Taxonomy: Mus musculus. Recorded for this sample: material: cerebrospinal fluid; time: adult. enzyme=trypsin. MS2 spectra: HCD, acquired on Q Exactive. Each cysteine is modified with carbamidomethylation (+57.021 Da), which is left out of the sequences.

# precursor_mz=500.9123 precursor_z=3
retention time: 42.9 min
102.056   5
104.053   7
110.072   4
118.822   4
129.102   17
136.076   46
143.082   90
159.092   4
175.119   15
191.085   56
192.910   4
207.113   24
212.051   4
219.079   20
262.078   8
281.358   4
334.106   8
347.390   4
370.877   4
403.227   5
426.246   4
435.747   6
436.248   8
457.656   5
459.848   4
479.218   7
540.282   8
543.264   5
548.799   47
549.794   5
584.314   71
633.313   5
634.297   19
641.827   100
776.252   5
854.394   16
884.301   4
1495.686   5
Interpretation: SMDAPEGPRGQLSR (confidence 90%)
Chemical formula: C60H101N21O22S; Intensity explained: 53%; Backbone bonds with an ion: 5 of 13; Organism: Mus musculus; Measured neutral mass: 1499.715 Da
Ions assigned:
- 175.119: y(1)
- 435.747: y(8)^2
- 548.799: y(10)^2
- 584.314: y(11)^2
- 641.827: y(12)^2
- 219.079: b(2)
- 334.106: b(3)
- 540.282: y(10)-NH3^2
- 633.313: y(12)-NH3^2
- 191.085: a(2)
- 102.056: immonium E
- 104.053: immonium M